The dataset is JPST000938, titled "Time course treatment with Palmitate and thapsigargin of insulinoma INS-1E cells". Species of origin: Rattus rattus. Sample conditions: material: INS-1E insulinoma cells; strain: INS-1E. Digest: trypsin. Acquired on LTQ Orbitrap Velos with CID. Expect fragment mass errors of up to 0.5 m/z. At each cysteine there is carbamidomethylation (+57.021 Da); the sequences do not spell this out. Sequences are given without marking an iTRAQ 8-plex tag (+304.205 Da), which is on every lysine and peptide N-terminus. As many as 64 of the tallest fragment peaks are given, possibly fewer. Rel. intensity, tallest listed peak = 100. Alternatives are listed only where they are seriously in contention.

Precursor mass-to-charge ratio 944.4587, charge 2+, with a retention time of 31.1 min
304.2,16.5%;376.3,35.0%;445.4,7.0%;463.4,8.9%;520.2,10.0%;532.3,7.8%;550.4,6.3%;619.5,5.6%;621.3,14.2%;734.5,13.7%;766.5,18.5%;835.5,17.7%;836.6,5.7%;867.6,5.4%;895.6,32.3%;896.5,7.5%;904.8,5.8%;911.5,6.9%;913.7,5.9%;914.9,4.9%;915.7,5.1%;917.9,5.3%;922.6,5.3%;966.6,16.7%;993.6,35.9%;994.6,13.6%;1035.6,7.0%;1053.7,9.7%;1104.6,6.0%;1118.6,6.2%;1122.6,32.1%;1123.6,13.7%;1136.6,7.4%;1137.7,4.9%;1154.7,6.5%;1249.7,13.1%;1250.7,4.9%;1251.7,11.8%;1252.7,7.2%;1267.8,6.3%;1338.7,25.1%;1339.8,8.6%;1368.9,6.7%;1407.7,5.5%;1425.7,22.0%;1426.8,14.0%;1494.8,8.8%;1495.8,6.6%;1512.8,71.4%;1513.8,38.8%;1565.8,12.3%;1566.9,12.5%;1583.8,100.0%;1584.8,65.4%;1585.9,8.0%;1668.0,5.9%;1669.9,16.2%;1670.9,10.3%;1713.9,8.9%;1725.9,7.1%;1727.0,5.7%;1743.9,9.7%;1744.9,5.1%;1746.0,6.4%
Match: ASSSEEASTLTSEER (confidence 0.99)
PTMs: only the fixed ones | Precursor mass error: +0.9 ppm | Matched intensity: 67% | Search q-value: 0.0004
Ions assigned:
m/z 304.2: y2
m/z 376.3: b1
m/z 445.4: b2-18
m/z 463.4: b2
m/z 520.2: y4
m/z 532.3: b3-18
m/z 550.4: b3
m/z 619.5: b4-18
m/z 621.3: y5
m/z 734.5: y6
m/z 766.5: b5
m/z 835.5: y7
m/z 836.6: y7 M+1
m/z 867.6: a6
m/z 895.6: b6
m/z 896.5: b6 M+1
m/z 922.6: y8
m/z 966.6: b7
m/z 993.6: y9
m/z 994.6: y9 M+1
m/z 1035.6: b8-18
m/z 1053.7: b8
m/z 1104.6: y10-18
m/z 1122.6: y10
m/z 1123.6: y10 M+1
m/z 1136.6: b9-18
m/z 1137.7: b9-18 M+1
m/z 1154.7: b9
m/z 1249.7: b10-18
m/z 1250.7: b10-18 M+1
m/z 1251.7: y11
m/z 1252.7: y11 M+1
m/z 1267.8: b10
m/z 1338.7: y12
m/z 1339.8: y12 M+1
m/z 1368.9: b11
m/z 1407.7: y13-18
m/z 1425.7: y13
m/z 1426.8: y13 M+1
m/z 1494.8: y14-18
m/z 1512.8: y14
m/z 1513.8: y14 M+1
m/z 1713.9: b14